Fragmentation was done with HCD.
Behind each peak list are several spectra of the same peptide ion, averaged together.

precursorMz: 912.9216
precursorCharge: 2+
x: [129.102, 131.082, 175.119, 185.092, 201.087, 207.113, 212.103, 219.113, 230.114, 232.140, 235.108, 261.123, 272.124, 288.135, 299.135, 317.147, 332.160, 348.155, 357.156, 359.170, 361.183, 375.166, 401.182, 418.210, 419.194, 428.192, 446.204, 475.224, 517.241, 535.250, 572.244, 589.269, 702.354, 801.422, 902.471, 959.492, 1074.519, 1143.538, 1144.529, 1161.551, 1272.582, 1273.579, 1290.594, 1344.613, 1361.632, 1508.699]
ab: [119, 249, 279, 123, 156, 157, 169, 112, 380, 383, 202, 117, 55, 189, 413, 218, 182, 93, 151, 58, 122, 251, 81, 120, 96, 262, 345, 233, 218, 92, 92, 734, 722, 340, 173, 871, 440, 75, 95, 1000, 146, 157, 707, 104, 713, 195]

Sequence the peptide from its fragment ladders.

A precursor at m/z 912.9216 with charge 2+ means a neutral mass of 1823.829 Da.

y ladder as read from the C-terminus, with water plus a proton (19.018) as the base:
y1 175.119: +156.101 = R
y2 232.140: +57.021 = G
y3 361.183: +129.043 = E
y4 475.224: +114.041 = N
y5 589.269: +114.045 = N
y6 702.354: +113.085 = L/I
y7 801.422: +99.068 = V
y8 902.471: +101.049 = T
y9 959.492: +57.021 = G
y10 1074.519: +115.027 = D
y11 1161.551: +87.032 = S
y12 1290.594: +129.043 = E
y13 1361.632: +71.038 = A
y14 1508.699: +147.067 = F
Remaining mass between the last y ion and MH+: 316.14 = a gap of unknown composition

Stepping through the b ions from the N-terminus, beginning from a proton (1.007):
b 230.114: +229.107 = perhaps Q + T (order unknown)
b 317.147: +87.033 = S
b 535.250: +218.103 = perhaps A + F (order unknown)

Sequence with mass gaps: {229.107}SFAESDGTVLNNEGR. I and L are not distinguished.

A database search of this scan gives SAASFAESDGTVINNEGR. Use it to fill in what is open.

229.107 = SAA (calculated 229.106)
Whole peptide: calculated 1823.829 Da, measured 1823.829.

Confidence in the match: 0.99
Explained peaks: 1161.551: y11, 959.492: y9, 589.269: y5, 702.354: y6, 1361.632: y13, 1290.594: y12, 1074.519: y10, 299.135: b4-H2O, 232.140: y2, 230.114: b3, 446.204: b5-H2O, 801.422: y7, 175.119: y1, 131.082: a2, 475.224: y4, 517.241: b6-H2O, 317.147: b4, 235.108: int(SF), 1508.699: y14, 902.471: y8, 212.103: b3-H2O, 207.113: int(SF-CO), 1273.579: y12-H2O M+1, 201.087: int(AE), 1272.582: y12-H2O, 361.183: y3, 219.113: int(FA), 1344.613: y13-NH3, 1144.529: y11-NH3, 348.155: int(FAE), 572.244: y5-NH3, 535.250: b6, 1143.538: y11-H2O